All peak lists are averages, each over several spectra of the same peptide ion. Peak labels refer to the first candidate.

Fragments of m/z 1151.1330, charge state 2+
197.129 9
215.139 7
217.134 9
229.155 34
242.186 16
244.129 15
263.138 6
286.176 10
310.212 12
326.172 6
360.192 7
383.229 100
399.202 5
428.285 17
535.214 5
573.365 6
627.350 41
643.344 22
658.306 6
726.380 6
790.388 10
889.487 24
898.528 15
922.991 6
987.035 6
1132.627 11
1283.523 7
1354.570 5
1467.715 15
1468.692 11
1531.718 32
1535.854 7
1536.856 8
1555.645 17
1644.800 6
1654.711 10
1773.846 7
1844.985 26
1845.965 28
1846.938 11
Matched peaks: 573.365 [y5], 898.528 [y8 +PID], 1132.627 [y10 +SF], 1845.965 [y17], 215.139 [b2 +IT], 242.186 [y2-H2O], 197.129 [b2-H2O], 310.212 [b3-H2O], 1846.938 [y17 M+1]
First choice: ITLKPGETQ[Deamidated]TVSFPIDIEALK
Estimated probability: 0.90
Intensity explained: 19% | Cleavages seen: 5 of 20 | Protein match: Periplasmic beta-glucosidase (bglX, P33363) | Residues: 711-731 | Stretches of unproven order: I1-T2, L3-K4, P5-V11, S12-F13, P14-D16, I17-K21

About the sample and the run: The sample material stems from Escherichia coli. Ions fragmented via HCD.